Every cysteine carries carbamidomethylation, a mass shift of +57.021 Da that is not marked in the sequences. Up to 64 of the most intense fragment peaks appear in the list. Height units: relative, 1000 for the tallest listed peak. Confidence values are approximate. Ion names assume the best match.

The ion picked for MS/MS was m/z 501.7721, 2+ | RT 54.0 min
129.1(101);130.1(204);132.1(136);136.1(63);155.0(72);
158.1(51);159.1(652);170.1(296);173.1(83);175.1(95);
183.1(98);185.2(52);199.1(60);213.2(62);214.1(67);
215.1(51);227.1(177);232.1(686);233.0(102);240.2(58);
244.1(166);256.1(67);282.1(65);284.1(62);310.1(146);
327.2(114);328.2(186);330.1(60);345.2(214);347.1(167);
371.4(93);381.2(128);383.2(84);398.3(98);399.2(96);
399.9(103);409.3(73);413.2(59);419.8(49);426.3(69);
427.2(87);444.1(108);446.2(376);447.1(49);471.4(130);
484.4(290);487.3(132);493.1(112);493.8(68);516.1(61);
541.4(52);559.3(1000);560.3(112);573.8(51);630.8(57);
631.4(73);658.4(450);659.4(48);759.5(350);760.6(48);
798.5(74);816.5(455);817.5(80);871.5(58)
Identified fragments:
mz,ion
175.1,y_1 +R
232.1,y_2 +G
347.1,y_3 +D
446.2,y_4 +V
559.3,y_5 +L
658.4,y_6 +V
759.5,y_7 +T
816.5,y_8 +G
244.1,b_2 +WG
345.2,b_3 +T
158.1,y_1-NH3
214.1,y_2-H2O
330.1,y_3-NH3
541.4,y_5-H2O
798.5,y_8-H2O
399.9,y_8-H2O²⁺
327.2,b_3-H2O
426.3,b_4-H2O
447.1,y_4 iso1
560.3,y_5 iso1
659.4,y_6 iso1
760.6,y_7 iso1
817.5,y_8 iso1
Plausible peptides:
1. WGTVLVDGR	firm
Modifications: none
Chemical formula: C45H71N13O13
Calculated mass: 1001.5294 Da
Mass error: +0.2 ppm
Bond coverage: 8 of 8
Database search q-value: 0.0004
Precursor neutral mass: 1001.530 Da
Residues whose order the peaks leave open: none

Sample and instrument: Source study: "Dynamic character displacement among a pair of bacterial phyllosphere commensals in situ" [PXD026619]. Organisms in this study: Rhizobium sp. Leaf68 and Sphingomonas sp. Leaf257. The digestion used trypsin. How were the spectra acquired? On Orbitrap Fusion, using HCD. Fragment masses are of low resolution, good to about 0.5 m/z.